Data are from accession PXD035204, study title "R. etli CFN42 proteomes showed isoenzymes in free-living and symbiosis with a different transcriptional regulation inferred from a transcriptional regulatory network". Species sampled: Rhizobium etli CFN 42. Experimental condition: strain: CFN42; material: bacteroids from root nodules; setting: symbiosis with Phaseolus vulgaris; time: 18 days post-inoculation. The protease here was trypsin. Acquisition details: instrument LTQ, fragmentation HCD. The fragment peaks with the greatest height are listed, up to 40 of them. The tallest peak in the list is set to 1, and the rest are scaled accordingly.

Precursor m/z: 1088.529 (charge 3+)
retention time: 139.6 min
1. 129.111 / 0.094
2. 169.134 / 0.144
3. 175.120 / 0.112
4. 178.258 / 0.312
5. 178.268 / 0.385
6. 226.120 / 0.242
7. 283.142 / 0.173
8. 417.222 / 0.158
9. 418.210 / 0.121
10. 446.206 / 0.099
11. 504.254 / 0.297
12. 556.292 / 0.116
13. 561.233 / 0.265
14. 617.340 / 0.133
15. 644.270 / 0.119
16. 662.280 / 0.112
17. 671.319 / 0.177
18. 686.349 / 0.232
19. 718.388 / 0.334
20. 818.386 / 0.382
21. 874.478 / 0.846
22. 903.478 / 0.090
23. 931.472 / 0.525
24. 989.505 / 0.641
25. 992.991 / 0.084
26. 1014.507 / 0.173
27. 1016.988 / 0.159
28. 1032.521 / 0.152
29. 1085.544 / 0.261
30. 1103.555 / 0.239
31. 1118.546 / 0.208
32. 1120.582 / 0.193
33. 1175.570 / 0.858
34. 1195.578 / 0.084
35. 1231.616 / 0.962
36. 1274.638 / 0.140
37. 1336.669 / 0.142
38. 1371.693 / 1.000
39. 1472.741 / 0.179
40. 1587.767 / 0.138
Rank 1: LAYAHDFITAQPQGYDTPVGEN[+0.9840]GVTLSGGQR (0.99)
Formula: C143H215N39O49; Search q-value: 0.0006; Species: Rhizobium etli; Measured neutral mass: 3262.565 Da
Peaks accounted for:
175.120  y(1)
226.120  internal QP
283.142  internal PQG
417.222  y(4)
446.206  internal PQGY
504.254  y(5)
556.292  b(5)
561.233  internal PQGYD
617.340  y(6)
662.280  internal PQGYDT
671.319  b(6)
686.349  y(14)(2+)
718.388  y(7)
818.386  b(7)
874.478  y(9)
903.478  a(8)
931.472  b(8)
989.505  y(10)
1014.507  b(9)-H2O
1016.988  y(20)(2+)
1032.521  b(9)
1085.544  b(10)-H2O
1103.555  b(10)
1118.546  y(11)
1175.570  y(12)
1231.616  b(11)
1274.638  y(13)
1371.693  y(14)
1472.741  y(15)
1587.767  y(16)